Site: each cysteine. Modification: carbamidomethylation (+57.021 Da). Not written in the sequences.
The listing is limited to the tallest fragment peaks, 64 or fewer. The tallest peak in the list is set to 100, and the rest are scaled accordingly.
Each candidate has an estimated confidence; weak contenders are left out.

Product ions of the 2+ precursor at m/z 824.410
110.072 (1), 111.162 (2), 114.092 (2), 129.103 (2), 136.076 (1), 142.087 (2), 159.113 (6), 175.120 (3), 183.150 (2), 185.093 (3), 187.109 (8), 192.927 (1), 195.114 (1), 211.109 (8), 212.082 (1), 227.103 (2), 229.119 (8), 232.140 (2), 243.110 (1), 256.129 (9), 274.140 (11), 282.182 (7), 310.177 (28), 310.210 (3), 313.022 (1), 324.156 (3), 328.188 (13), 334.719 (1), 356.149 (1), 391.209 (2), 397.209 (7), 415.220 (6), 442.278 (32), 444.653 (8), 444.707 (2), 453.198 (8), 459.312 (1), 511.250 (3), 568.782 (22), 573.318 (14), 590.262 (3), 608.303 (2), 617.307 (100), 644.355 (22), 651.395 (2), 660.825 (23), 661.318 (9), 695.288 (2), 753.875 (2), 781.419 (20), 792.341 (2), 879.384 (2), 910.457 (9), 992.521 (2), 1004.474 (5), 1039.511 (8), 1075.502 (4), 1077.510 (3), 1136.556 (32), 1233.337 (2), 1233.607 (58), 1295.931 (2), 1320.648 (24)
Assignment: (ac)-VSVSPPEEHAMPIGR - 99%
Monoisotopic mass: 1646.8086 Da | Bonds covered: 13 of 14 | Species: Homo sapiens | Order not shown by the fragments: P12-I13
Annotated peaks: 110.072 [immonium H]; 114.092 [a(1)]; 142.087 [b(1)]; 159.113 [internal SV-CO]; 175.120 [y(1)]; 185.093 [internal SP]; 187.109 [internal SV]; 195.114 [internal PP]; 211.109 [b(2)-H2O]; 227.103 [internal PE]; 229.119 [b(2)]; 232.140 [y(2)]; 256.129 [internal SVS-H2O]; 274.140 [internal SVS]; 310.177 [b(3)-H2O]; 324.156 [internal PPE]; 328.188 [b(3)]; 356.149 [internal PEE]; 391.209 [y(7)++]; 397.209 [b(4)-H2O]; 415.220 [b(4)]; 442.278 [y(4)]; 453.198 [internal PPEE]; 511.250 [y(9)-H2O++]; 568.782 [y(10)++]; 573.318 [y(5)]; 590.262 [internal PPEEH]; 608.303 [y(11)-H2O++]; 617.307 [y(11)++]; 644.355 [y(6)]; 660.825 [y(12)++]; 695.288 [internal PEEHAM]; 753.875 [y(14)++]; 781.419 [y(7)]; 910.457 [y(8)]; 1004.474 [b(9)]; 1039.511 [y(9)]; 1075.502 [b(10)]; 1136.556 [y(10)]; 1233.607 [y(11)]; 1320.648 [y(12)]

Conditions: The sample material stems from Homo sapiens. Which fragmentation method? HCD.